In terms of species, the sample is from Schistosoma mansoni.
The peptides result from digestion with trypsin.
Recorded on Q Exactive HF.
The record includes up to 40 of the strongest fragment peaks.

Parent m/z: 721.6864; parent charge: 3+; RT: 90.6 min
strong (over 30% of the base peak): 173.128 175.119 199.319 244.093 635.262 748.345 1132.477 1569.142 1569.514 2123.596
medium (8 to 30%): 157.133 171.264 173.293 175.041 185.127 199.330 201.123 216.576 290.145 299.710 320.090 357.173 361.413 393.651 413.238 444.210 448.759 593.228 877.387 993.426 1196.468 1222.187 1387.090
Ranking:
  SLQDIIAILGM(ox)DELSEEDR	0.90
PTMs: oxidation on M11
Precursor error: -1.8 ppm
Backbone bonds with an ion: 8 of 18
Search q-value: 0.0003
Protein: ATP synthase subunit beta (A0A3Q0KEM2)
Residues: 422-440
Protein's organism: Schistosoma mansoni
Neutral mass: 2162.037 Da
Order taken from the database: S1-L2, Q3-D4, I5-L9, G10-D12, S15-E17
Fragment assignments:
IA-CO internal: 157.133
a2+: 173.128
y1+: 175.119
IA internal: 185.127
b2+: 201.123
QD internal: 244.093
y2+: 290.145
GM(ox)D internal: 320.090
DIIA internal: 413.238
b4+: 444.210
y5+: 635.262
y6+: 748.345
y7+: 877.387
y10-CH4SO+: 1132.477
y10+: 1196.468